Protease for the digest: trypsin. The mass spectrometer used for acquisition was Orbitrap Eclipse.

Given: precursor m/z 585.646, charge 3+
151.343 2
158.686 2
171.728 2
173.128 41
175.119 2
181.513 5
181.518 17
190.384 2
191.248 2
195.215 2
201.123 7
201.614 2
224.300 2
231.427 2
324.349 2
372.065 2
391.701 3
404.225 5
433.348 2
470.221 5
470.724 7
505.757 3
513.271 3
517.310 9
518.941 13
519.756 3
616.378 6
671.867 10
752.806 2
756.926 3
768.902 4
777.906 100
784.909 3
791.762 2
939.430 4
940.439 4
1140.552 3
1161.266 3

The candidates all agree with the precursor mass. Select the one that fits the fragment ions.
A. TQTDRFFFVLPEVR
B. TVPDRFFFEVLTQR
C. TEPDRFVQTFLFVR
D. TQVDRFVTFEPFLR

The answer is TVPDRFFFEVLTQR, option B. Count the b and y ions that match: 1 for A, 8 for B, 1 for C and 1 for D.

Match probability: 0.99
Marked peaks: 173.13 a(2); 175.12 y(1); 201.12 b(2); 404.23 y(3); 505.76 b(8)++; 517.31 y(4); 518.94 y(12)+++; 616.38 y(5); 671.87 y(10)++; 768.90 y(12)-H2O++; 777.91 y(12)++